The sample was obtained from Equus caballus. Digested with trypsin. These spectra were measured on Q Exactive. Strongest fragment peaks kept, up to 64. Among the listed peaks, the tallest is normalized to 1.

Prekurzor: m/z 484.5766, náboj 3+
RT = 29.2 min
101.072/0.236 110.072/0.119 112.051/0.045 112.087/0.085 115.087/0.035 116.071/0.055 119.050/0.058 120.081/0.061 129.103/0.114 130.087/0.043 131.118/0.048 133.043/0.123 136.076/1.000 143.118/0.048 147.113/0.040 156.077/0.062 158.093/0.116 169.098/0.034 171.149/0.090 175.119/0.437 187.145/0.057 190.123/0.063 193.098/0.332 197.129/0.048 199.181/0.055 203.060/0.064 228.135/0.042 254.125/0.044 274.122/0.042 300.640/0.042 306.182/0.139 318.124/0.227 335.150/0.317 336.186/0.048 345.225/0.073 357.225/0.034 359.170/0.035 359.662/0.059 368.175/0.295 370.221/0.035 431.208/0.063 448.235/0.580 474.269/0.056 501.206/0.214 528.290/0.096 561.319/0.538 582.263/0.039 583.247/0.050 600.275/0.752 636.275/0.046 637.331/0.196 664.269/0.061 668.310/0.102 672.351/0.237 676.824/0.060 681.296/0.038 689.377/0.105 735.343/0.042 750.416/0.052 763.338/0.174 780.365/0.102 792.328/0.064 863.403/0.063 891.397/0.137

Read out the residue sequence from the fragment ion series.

Precursor record: m/z 484.5766 | charge 3+ | neutral mass 1450.708 Da.

y series read C-terminus first; origin at water plus a proton (19.018):
y1 175.119: +156.101 = R
y2 335.150: +160.031 = C(+57.02)
y3 448.235: +113.085 = L/I
y4 561.319: +113.084 = L/I
y5 689.377: +128.058 = Q
Delta mass, final y ion to intact peptide (MH+): 762.34 = a stretch of undetermined residues

b series, read from the N-terminus, starting from a proton (1.007):
b? 370.221: +369.214 = a stretch of undetermined residues
b? 600.275: +230.054 = a gap consistent with D + D
b? 763.338: +163.063 = Y
b? 891.397: +128.059 = Q

The steps fix <gap 369.214><gap 230.054>YQLLC(+57.02)R, where a mass stands for residues that they leave open. Mass does not tell L from I, so L stands for either.

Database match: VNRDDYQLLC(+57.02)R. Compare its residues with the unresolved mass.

VNR weighs 369.212, for the gap of 369.214.
DD weighs 230.054, for the gap of 230.054.
Its calculated mass is 1450.699 Da, and the precursor gives 1450.708.

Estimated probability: 0.99
Annotated peaks: 101.072 is Q immonium, 112.087 is R-NH3 immonium, 133.043 is C(cam) immonium, 136.076 is Y immonium, 158.093 is y1-NH3, 175.119 is y1, 274.122 is LC(+57.02) internal, 300.640 is b5++, 318.124 is y2-NH3, 335.150 is y2, 370.221 is b3, 431.208 is y3-NH3, 448.235 is y3, 501.206 is NRDD internal, 561.319 is y4, 582.263 is b5-H2O, 583.247 is b5-NH3, 600.275 is b5, 668.310 is y10-NH3++, 672.351 is y5-NH3, 676.824 is y10++, 689.377 is y5, 735.343 is a6, 763.338 is b6, 863.403 is a7, 891.397 is b7